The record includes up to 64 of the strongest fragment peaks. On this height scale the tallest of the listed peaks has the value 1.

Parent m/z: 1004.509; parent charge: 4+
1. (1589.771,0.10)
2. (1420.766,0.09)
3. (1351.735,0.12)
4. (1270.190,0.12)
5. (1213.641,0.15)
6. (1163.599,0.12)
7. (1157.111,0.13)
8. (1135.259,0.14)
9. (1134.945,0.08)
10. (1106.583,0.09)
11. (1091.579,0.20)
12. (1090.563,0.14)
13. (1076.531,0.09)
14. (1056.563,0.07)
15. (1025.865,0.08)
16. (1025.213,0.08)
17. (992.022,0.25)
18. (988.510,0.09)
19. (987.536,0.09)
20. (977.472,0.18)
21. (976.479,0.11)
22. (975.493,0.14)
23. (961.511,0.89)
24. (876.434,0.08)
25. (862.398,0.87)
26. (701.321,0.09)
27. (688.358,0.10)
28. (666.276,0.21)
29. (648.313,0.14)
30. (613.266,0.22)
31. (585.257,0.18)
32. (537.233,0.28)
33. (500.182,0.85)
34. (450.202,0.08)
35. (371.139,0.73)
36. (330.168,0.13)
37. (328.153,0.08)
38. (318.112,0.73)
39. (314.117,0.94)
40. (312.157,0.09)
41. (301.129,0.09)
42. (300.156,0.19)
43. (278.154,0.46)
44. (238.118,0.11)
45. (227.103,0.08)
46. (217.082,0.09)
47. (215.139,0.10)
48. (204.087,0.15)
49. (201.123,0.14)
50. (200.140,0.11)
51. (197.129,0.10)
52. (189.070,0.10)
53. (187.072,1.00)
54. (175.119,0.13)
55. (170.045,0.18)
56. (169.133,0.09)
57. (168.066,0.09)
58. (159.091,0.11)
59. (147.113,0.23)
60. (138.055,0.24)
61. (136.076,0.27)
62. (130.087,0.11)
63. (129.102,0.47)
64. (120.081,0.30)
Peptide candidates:
* [-17.0265]-QAMGELSELSFHYLIMAKGVIVRSGTHTLPVESGDMK, secure, 99%
Chemical formula: C177H284N46O54S3
Monoisotopic mass: 4014.0053 Da
Matched intensity: 72%
Bond coverage: 19 of 36
From protein: Pregnancy zone protein (PZP, P20742)
Residues: 481-517
Organism: Homo sapiens
Measured neutral mass: 4014.007 Da
Order not shown by the fragments: Q1-M3, S7-L9, S10-H12, A17-K18, G19-H27, P30-V31, G34-D35
Marked peaks: 187.07: GE internal, 314.12: b3+, 862.40: y8+, 500.18: b5+, 371.14: b4+, 318.11: MGE internal, 129.10: y1-H2O+, 278.15: y2+, 120.08: F immonium, 537.23: y5+, 136.08: Y immonium, 992.02: y19++, 147.11: y1+, 613.27: b6+, 666.28: y6+, 1091.58: y21++, 300.16: GEL internal, 1213.64: y23++, 975.49: y9+, 201.12: LS internal, 1157.11: y22++, 330.17: ELS internal, 1270.19: y24++, 1351.74: y25++, 200.14: AK internal, 130.09: y1-NH3+, 189.07: MG internal, 215.14: TL internal, 197.13: PV internal, 1076.53: y10+, 169.13: PV-CO internal, 217.08: SE internal, 312.16: ELS-H2O internal, 301.13: HY internal, 450.20: y4+, 1025.21: y28+++

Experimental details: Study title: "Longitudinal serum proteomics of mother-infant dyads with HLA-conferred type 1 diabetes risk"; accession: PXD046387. In terms of species, the sample is from Homo sapiens. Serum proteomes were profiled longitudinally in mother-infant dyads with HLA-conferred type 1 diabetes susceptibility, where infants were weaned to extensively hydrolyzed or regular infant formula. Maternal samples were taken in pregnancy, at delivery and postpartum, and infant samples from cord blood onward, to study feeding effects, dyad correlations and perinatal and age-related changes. Sample details: material: serum; clinical group: HLA-conferred type 1 diabetes risk; time: time of delivery. Digested with trypsin. Mass spectrometer Q Exactive HF, fragmentation HCD.